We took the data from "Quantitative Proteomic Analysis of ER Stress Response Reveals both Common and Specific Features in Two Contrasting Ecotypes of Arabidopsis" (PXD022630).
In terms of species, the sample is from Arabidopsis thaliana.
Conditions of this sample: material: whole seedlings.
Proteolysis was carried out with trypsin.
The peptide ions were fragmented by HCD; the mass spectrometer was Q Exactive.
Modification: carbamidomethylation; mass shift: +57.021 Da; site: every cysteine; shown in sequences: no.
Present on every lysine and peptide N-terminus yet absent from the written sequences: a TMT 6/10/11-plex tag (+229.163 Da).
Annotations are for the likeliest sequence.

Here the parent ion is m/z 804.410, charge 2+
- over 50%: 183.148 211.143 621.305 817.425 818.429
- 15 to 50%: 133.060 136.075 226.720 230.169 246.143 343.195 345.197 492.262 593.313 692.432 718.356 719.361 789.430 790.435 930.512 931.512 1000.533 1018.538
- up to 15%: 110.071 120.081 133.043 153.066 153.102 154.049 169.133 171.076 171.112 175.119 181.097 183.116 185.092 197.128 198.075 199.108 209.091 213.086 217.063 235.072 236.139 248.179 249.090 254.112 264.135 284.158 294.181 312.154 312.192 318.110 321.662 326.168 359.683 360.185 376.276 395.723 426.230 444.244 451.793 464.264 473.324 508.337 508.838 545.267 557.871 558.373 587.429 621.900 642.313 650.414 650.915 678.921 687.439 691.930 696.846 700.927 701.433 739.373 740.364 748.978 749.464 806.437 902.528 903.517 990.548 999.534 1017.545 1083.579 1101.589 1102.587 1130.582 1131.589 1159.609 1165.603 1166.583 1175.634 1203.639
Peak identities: y(1) 133.060, y(2) 246.143, y(3) 343.195, y(4) 444.244, b(1) 345.197, b(2) 492.262, b(3) 621.305, b(4) 718.356, b(5) 817.425, b(6) 930.512, b(7) 1017.545, y(3)-NH3 326.168, y(4)-H2O 426.230, b(7)-H2O 999.534, a(2) 464.264, a(3) 593.313, a(5) 789.430, internal TPL-H2O 294.181, internal TPL 312.192, imm(F) 120.081, cleaved tag 230.169
Call: DFEPVLSM(+15.99)TPLN, 99%
Calculated monoisotopic mass: 1606.8116 Da
Matched intensity: 35%
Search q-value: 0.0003
Protein's organism: Arabidopsis thaliana
Order not fixed by the main ion series: none